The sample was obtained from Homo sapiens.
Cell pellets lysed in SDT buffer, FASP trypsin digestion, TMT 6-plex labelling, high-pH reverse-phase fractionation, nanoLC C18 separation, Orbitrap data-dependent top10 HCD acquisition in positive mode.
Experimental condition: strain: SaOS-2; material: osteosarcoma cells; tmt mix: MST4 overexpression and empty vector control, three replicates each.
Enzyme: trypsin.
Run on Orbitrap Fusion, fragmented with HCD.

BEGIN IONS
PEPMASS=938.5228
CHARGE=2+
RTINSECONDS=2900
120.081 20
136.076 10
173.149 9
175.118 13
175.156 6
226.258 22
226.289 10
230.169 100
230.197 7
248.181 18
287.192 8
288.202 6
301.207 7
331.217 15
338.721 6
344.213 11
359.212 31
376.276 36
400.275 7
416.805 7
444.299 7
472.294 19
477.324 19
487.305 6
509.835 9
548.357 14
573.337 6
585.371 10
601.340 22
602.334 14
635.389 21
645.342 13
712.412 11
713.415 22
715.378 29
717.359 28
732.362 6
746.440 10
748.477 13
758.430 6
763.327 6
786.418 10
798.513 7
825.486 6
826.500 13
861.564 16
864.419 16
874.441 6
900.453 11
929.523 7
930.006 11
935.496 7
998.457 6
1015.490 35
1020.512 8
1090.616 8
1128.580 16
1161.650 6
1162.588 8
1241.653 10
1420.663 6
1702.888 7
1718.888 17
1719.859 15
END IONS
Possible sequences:
* [TMT6plex]-ELENANDLLSATK[TMT6plex] (99%)
Mods: a TMT 6/10/11-plex tag on the N-terminus and a TMT 6/10/11-plex tag on K13
Formula: C75[13C]8H140N18[15N]2O28
Theoretical neutral mass: 1875.0355 Da
Protein: Nucleoprotein TPR (TPR, P12270)
Protein positions: 352-364
Species: Homo sapiens
Interpreted peaks: {"376.28": "y1", "477.32": "y2", "548.36": "y3", "635.39": "y4", "748.48": "y5", "861.56": "y6", "1090.62": "y8", "1161.65": "y9", "359.21": "b1", "472.29": "b2", "601.34": "b3", "715.38": "b4", "786.42": "b5", "900.45": "b6", "1015.49": "b7", "1128.58": "b8", "1241.65": "b9", "998.46": "b7-NH3", "331.22": "a1", "444.30": "a2", "573.34": "a3", "929.52": "precursor-H2O^2", "930.01": "precursor-NH3^2", "230.17": "intact tag"}